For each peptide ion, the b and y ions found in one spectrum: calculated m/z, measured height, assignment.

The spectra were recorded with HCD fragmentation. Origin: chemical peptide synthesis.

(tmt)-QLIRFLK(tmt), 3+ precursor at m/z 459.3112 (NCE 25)
120.081 : 22 (F immonium)
245.184 : 7 (y2^2)
318.718 : 6 (y3^2)
358.229 : 16 (b1)
370.753 : 100 (b4^2)
376.276 : 67 (y1)
396.768 : 5 (y4^2)
444.287 : 15 (b5^2)
471.313 : 37 (b2)
489.360 : 30 (y2)
500.829 : 19 (b6^2)
584.397 : 11 (b3)
636.428 : 44 (y3)

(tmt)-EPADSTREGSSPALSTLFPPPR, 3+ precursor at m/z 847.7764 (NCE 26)
359.213 : 67 (b1)
466.277 : 33 (y4)
642.330 : 67 (b4)
950.500 : 100 (y18^2)
1092.058 : 67 (y21^2)

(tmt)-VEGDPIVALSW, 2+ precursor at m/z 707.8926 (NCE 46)
205.097 : 14 (y1)
292.129 : 9 (y2)
329.239 : 9 (b1)
458.281 : 10 (b2)
515.303 : 9 (b3)
630.330 : 100 (b4)
727.382 : 36 (b5)
840.466 : 37 (b6)
939.535 : 5 (b7)
1010.572 : 2 (b8)

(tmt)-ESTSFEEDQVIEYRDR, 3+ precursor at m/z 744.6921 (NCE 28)
175.119 : 70 (y1)
305.159 : 50 (y4^2)
539.786 : 100 (y8^2)
597.299 : 20 (y9^2)
634.325 : 10 (b4)
661.820 : 20 (y10^2)
781.393 : 20 (b5)
910.436 : 20 (b6)
1029.479 : 40 (b15^2)
1039.478 : 20 (b7)
1154.505 : 20 (b8)

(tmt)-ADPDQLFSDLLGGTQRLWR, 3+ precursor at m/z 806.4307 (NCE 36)
175.119 : 24 (y1)
301.207 : 8 (b1)
361.198 : 4 (y2)
416.234 : 80 (b2)
474.282 : 4 (y3)
487.270 : 3 (y8^2)
543.812 : 5 (y9^2)
600.354 : 67 (y10^2)
628.314 : 28 (b4)
657.867 : 3 (y11^2)
701.383 : 5 (y12^2)
756.373 : 33 (b5)
831.460 : 3 (y14^2)
869.457 : 27 (b6)
895.489 : 38 (y15^2)
972.505 : 7 (b16^2)
973.533 : 8 (y8)
1001.529 : 100 (y17^2)
1016.525 : 6 (b7)
1029.047 : 3 (b17^2)
1059.042 : 4 (y18^2)
1086.617 : 4 (y9)
1122.087 : 10 (b18^2)
1199.701 : 7 (y10)
1218.584 : 27 (b9)
1331.668 : 5 (b10)

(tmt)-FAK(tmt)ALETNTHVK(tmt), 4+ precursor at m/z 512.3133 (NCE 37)
306.705 : 33 (y3^2)
357.229 : 9 (y4^2)
376.276 : 86 (y1)
377.239 : 2 (b1)
403.270 : 6 (b3^2)
414.250 : 2 (y5^2)
438.789 : 17 (b4^2)
464.774 : 7 (y6^2)
475.344 : 100 (y2)
495.331 : 21 (b5^2)
524.636 : 9 (b10^3)
529.296 : 1 (y7^2)
557.338 : 2 (y11^3)
557.659 : 3 (b11^3)
559.852 : 45 (b6^2)
610.376 : 30 (b7^2)
612.403 : 22 (y3)
667.398 : 59 (b8^2)
713.451 : 4 (y4)
717.922 : 41 (b9^2)
786.451 : 2 (b10^2)
827.494 : 2 (y5)

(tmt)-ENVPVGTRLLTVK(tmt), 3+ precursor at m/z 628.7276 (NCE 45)
359.213 : 38 (b1)
376.276 : 59 (y1)
473.256 : 100 (b2)
475.344 : 27 (y2)
479.834 : 1 (y6^2)
530.358 : 1 (y7^2)
541.811 : 10 (b8^2)
558.869 : 2 (y8^2)
572.324 : 95 (b3)
576.392 : 39 (y3)
598.353 : 2 (b9^2)
654.896 : 2 (b10^2)
656.929 : 16 (y10^2)
669.377 : 10 (b4)
689.476 : 24 (y4)
705.419 : 3 (b11^2)
706.464 : 3 (y11^2)
754.954 : 2 (b12^2)
763.485 : 6 (y12^2)
768.445 : 23 (b5)
802.560 : 13 (y5)
825.467 : 10 (b6)
926.514 : 7 (b7)
1116.730 : 2 (y8)
1215.799 : 2 (y9)
1308.784 : 1 (b10)
1312.851 : 10 (y10)
1508.900 : 1 (b12)

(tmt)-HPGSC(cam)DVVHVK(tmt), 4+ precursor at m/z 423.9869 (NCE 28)
184.118 : 9 (b1^2)
261.155 : 6 (b3^2)
304.671 : 4 (b4^2)
306.705 : 42 (y3^2)
356.239 : 5 (y4^2)
367.229 : 100 (b1)
376.276 : 54 (y1)
405.774 : 8 (y5^2)
406.868 : 12 (b9^3)
442.200 : 57 (b6^2)
442.906 : 94 (y10^3)
463.287 : 4 (y6^2)
475.344 : 64 (y2)
491.734 : 37 (b7^2)
541.269 : 13 (b8^2)
543.302 : 6 (y7^2)
586.818 : 19 (y8^2)
608.335 : 3 (b4)
609.798 : 3 (b9^2)
612.403 : 28 (y3)
615.329 : 30 (y9^2)
663.856 : 6 (y10^2)
711.471 : 6 (y4)
883.393 : 3 (b6)
982.461 : 5 (b7)

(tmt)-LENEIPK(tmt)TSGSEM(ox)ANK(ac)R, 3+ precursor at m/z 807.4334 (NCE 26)
175.119 : 6 (y1)
343.254 : 12 (b1)
345.224 : 2 (y2)
472.297 : 10 (b2)
586.340 : 3 (b3)
641.892 : 14 (b7^2)
677.340 : 4 (y5)
692.416 : 10 (b8^2)
715.382 : 16 (b4)
735.932 : 6 (b9^2)
764.443 : 4 (b10^2)
796.917 : 37 (y12^2)
807.959 : 100 (b11^2)
828.466 : 21 (b5)
853.459 : 13 (y13^2)
872.480 : 8 (b12^2)
945.998 : 3 (b13^2)
975.002 : 6 (y15^2)
1038.538 : 3 (b15^2)
1039.523 : 6 (y16^2)
1123.591 : 6 (b16^2)